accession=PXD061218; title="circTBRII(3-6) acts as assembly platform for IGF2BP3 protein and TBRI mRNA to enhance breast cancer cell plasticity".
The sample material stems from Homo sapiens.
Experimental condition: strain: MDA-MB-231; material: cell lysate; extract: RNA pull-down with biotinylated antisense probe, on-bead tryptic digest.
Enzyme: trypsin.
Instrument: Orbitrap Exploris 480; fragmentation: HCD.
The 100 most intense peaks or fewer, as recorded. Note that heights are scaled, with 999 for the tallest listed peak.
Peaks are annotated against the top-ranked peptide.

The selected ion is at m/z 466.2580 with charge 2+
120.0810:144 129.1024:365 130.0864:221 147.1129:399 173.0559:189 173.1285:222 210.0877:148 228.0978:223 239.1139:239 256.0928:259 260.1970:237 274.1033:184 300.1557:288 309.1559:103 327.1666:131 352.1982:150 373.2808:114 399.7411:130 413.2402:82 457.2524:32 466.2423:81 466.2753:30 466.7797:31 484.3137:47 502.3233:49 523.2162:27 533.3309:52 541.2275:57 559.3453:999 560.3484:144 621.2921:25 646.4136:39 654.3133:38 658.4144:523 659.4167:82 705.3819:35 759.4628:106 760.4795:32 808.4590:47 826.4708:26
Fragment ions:
147.1129  y(1)
260.1970  y(2)
373.2808  y(3)
502.3233  y(4)
559.3453  y(5)
658.4144  y(6)
759.4628  y(7)
173.0559  b(2)
274.1033  b(3)
129.1024  y(1)-H2O
130.0864  y(1)-NH3
484.3137  y(4)-H2O
399.7411  y(8)-H2O^2
256.0928  b(3)-H2O
541.2275  b(6)-H2O
654.3133  b(7)-H2O
457.2524  precursor-H2O^2
300.1557  int GEL
413.2402  int GELL
560.3484  y(5) isotope
659.4167  y(6) isotope
Candidate sequences:
#1 DGTVGELLK [almost certain]
Mods: none | Molecular formula: C40H70N10O15 | Explained intensity: 72% | Cleavages seen: 7 of 8 | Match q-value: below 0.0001 | Protein: DNA replication ATP-dependent helicase/nuclease DNA2 (DNA2, P51530) | Protein positions: 987-995 | Organism: Homo sapiens | Observed mass: 930.501 Da